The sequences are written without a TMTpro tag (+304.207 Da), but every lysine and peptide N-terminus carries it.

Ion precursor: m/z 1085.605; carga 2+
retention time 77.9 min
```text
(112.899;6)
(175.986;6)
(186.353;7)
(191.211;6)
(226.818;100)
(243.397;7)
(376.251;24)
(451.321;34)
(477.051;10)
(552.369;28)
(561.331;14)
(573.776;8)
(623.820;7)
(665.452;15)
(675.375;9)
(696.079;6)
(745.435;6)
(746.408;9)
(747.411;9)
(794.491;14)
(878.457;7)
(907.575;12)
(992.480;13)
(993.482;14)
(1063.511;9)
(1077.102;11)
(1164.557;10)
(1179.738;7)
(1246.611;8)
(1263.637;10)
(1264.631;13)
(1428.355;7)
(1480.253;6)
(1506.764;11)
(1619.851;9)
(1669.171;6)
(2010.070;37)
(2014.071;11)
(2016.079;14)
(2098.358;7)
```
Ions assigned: y1+ +K = 451.321; y2+ +T = 552.369; y3+ +I = 665.452; y4+ +E = 794.491; y5+ +L = 907.575; b1+ +A = 376.251; b3+ +GQ = 561.331; b4+ +N = 675.375; b5+ +A = 746.408; b7+ +MD = 992.480; b8+ +A = 1063.511; b9+ +T = 1164.557; b10+ +V = 1263.637; b10-NH3+ = 1246.611; prec-NH3++ = 1077.102; b7+ 13C = 993.482; b10+ 13C = 1264.631
First choice: AGQNAMDATVLEITK
Conf.: 0.99
Theoretical neutral mass: 2169.1960 Da | Share of listed intensity explained: 45% | Cleavages seen: 12 of 14 | Measured neutral mass: 2169.195 Da | Order not shown by the fragments: G2-Q3, M6-D7

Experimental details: enzyme=trypsin. Instrument: Orbitrap Fusion Lumos.